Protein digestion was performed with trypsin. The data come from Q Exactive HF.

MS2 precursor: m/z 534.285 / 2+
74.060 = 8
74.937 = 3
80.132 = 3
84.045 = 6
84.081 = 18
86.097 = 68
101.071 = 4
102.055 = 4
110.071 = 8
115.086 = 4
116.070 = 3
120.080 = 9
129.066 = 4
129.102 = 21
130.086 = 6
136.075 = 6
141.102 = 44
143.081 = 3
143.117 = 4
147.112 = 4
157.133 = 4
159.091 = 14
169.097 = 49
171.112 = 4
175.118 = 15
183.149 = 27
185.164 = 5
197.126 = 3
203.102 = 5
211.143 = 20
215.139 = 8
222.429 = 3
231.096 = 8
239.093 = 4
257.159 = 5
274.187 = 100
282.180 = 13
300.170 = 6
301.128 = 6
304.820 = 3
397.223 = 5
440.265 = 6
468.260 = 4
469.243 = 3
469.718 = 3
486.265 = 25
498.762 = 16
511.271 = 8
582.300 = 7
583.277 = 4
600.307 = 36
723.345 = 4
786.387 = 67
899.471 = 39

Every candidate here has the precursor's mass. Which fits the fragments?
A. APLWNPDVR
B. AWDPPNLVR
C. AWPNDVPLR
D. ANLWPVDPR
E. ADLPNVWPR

A, namely APLWNPDVR.

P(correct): 0.99
Interpreted peaks:
274.187	y2
86.097	imm(L/I)
786.387	y6
169.097	b2
141.102	a2
899.471	y7
600.307	y5
183.149	int(PL-CO)
486.265	y4
211.143	int(PL)
498.762	y8++
175.118	y1
159.091	imm(W)
282.180	b3
582.300	b5
301.128	int(WN)
300.170	int(LW)
440.265	a4
397.223	int(PLW)
257.159	y2-NH3
583.277	y5-NH3
468.260	b4
723.345	int(PLWNPD)
469.243	y4-NH3